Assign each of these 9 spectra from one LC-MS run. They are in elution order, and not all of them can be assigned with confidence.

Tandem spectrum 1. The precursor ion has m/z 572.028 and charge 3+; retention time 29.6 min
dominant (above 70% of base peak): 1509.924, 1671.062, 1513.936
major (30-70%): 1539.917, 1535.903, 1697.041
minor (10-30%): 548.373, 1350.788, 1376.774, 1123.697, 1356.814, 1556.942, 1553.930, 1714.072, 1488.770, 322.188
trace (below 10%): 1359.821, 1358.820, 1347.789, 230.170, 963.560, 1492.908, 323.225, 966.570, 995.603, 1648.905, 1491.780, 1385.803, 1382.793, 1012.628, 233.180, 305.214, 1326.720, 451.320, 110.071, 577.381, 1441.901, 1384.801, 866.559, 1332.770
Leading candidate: (tmtpro)-K(tmtpro)ETAQPK(tmtpro) (high, 90%)
Identified fragments: 305.214 (whole tag); 451.320 (y1); 548.373 (y2); 866.559 (b2); 1714.072 (prec)

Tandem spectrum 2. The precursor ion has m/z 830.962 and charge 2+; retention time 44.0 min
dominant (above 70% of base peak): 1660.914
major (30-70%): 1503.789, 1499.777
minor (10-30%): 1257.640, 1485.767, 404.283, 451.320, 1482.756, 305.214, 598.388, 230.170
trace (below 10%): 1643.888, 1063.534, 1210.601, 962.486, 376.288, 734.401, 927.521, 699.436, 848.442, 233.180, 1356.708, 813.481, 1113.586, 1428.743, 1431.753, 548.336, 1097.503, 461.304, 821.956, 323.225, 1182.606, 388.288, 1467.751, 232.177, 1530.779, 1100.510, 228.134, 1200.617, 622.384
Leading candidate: (tmtpro)-VGSGENNTFK(tmtpro) (very high, 99%)
Identified fragments: 305.214 (whole tag); 376.288 (a1); 404.283 (b1); 451.320 (y1); 461.304 (b2); 548.336 (b3); 598.388 (y2); 699.436 (y3); 734.401 (b5); 813.481 (y4); 821.956 (prec-H2O++); 848.442 (b6); 927.521 (y5); 962.486 (b7); 1063.534 (b8); 1113.586 (y7); 1182.606 (y8-H2O); 1200.617 (y8); 1210.601 (b9); 1257.640 (y9); 1660.914 (prec)

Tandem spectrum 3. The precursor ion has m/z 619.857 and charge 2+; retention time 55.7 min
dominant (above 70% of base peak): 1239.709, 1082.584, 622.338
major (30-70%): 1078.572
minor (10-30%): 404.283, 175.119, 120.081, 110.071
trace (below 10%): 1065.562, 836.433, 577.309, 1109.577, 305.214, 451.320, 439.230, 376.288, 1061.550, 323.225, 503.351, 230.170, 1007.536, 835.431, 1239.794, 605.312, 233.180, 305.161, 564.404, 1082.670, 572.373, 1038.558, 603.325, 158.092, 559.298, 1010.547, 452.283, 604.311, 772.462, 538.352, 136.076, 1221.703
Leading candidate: (tmtpro)-VVDPTTFR (high, 90%)
Identified fragments: 120.081 (Imm-F); 158.092 (y1-NH3); 175.119 (y1); 305.161 (y2-NH3); 305.214 (whole tag); 376.288 (a1); 404.283 (b1); 503.351 (b2); 603.325 (y5-H2O); 604.311 (y5-NH3); 835.431 (y7)

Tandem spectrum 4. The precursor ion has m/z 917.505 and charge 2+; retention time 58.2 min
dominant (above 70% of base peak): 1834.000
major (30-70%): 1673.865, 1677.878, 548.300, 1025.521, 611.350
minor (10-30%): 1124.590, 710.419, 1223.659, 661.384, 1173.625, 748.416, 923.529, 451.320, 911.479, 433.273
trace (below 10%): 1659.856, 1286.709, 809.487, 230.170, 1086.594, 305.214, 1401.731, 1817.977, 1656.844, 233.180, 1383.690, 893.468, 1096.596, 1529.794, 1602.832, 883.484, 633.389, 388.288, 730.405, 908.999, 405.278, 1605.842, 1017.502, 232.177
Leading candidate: (tmtpro)-QDISYNVVC(cam)K(tmtpro) (very high, 99%)
Identified fragments: 305.214 (whole tag); 405.278 (a1); 433.273 (b1); 451.320 (y1); 548.300 (b2); 611.350 (y2); 633.389 (a3); 661.384 (b3); 710.419 (y3); 730.405 (b4-H2O); 748.416 (b4); 809.487 (y4); 883.484 (a5); 893.468 (b5-H2O); 908.999 (prec-NH3++); 911.479 (b5); 923.529 (y5); 1025.521 (b6); 1086.594 (y6); 1096.596 (a7); 1124.590 (b7); 1173.625 (y7); 1223.659 (b8); 1286.709 (y8); 1383.690 (b9); 1401.731 (y9); 1834.000 (prec)

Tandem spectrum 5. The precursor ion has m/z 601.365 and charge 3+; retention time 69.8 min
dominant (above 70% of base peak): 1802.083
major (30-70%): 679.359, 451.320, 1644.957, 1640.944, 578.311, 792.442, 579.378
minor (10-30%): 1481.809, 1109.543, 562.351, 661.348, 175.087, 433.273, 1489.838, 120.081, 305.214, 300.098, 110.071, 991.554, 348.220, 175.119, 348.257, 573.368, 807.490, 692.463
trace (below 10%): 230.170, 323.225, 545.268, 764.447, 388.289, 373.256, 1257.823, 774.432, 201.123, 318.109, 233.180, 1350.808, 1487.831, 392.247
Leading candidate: (tmtpro)-FIFLK(tmtpro)PGSER (high, 90%)
Identified fragments: 120.081 (Imm-F); 175.119 (y1); 305.214 (whole tag); 545.268 (y5); 1257.823 (b5); 1350.808 (y9); 1802.083 (prec)

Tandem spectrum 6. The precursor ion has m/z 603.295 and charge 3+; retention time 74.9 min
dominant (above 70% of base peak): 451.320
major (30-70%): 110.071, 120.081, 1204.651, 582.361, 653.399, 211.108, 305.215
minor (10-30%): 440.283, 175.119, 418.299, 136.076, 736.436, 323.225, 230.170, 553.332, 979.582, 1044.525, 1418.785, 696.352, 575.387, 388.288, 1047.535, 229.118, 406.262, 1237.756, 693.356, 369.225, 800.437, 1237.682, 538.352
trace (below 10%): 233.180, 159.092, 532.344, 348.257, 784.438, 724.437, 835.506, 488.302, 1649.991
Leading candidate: (ac)-SVMSYNGGAVM(ox)AMK(tmtpro) (low, 50%); alternatively (ac)-SVM(ox)SYNGGAVMAMK(tmtpro) (low, 40%)
Identified fragments for the leading candidate: 136.076 (Imm-Y); 211.108 (b2-H2O); 229.118 (b2); 305.215 (whole tag); 451.320 (y1); 582.361 (y2); 653.399 (y3); 736.436 (y4-CH4SO); 800.437 (y4); 835.506 (y5-CH4SO)

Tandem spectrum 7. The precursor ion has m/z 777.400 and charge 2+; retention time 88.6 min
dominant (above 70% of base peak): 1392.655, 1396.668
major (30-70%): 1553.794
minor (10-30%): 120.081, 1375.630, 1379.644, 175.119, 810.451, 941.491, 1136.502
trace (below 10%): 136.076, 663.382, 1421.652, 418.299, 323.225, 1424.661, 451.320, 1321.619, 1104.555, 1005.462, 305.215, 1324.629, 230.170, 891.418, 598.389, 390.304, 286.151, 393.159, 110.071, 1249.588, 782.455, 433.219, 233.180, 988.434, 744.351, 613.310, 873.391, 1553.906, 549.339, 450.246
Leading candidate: (tmtpro)-LMNFMYFQR (very high, 99%)
Identified fragments: 120.081 (Imm-F); 136.076 (Imm-Y); 175.119 (y1); 286.151 (y2-NH3); 305.215 (whole tag); 390.304 (a1); 393.159 (internal-MNF); 418.299 (b1); 433.219 (y3-NH3); 450.246 (y3); 549.339 (b2); 613.310 (y4); 663.382 (b3); 744.351 (y5); 782.455 (a4); 810.451 (b4); 891.418 (y6); 941.491 (b5); 988.434 (y7-NH3); 1005.462 (y7); 1104.555 (b6); 1136.502 (y8); 1553.794 (prec)

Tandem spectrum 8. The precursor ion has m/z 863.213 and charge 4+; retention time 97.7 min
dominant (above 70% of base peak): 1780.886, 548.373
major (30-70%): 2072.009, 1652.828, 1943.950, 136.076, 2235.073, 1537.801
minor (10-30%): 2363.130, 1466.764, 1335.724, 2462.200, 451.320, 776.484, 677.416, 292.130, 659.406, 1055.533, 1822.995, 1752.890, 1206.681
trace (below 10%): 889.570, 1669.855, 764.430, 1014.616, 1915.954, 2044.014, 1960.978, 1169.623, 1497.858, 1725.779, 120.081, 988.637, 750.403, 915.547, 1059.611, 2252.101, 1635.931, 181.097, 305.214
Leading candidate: (tmtpro)-ERLDQLFEMADQYQYQVVLVEPK(tmtpro) (very high, 98%)
Identified fragments: 120.081 (Imm-F); 136.076 (Imm-Y); 292.130 (internal-QY); 305.214 (whole tag); 451.320 (y1); 548.373 (y2); 659.406 (y3-H2O); 677.416 (y3); 776.484 (y4); 889.570 (y5); 988.637 (y6); 1059.611 (b6); 1206.681 (b7); 1335.724 (b8); 1466.764 (b9); 1537.801 (b10); 1652.828 (b11); 1752.890 (a12); 1780.886 (b12); 1915.954 (a13); 1943.950 (b13); 2044.014 (a14); 2072.009 (b14); 2235.073 (b15); 2363.130 (b16); 2462.200 (b17)

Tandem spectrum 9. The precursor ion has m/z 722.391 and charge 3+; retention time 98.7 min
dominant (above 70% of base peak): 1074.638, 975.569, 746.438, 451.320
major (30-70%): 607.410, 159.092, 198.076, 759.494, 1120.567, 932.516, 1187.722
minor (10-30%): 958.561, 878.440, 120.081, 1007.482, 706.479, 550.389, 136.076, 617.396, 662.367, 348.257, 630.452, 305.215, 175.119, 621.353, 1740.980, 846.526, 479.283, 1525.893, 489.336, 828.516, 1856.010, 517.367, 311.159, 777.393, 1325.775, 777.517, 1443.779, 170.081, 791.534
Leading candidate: (tmtpro)-ALQEWILETDGVSLMR (very high, 99%)
Identified fragments: 159.092 (Imm-W); 175.119 (y1); 305.215 (whole tag); 348.257 (a1); 489.336 (b2); 617.396 (b3); 662.367 (y6); 746.438 (b4); 777.393 (y7); 878.440 (y8); 932.516 (b5); 1007.482 (y9); 1120.567 (y10)

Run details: Species: Rattus norvegicus. Sample conditions: material: hippocampus; time: aged (70 weeks old at start); tmt mix: ethanol gavage and water gavage rats; fraction: 4. The proteins were cleaved with trypsin. Measurements were performed with Q Exactive HF as the instrument.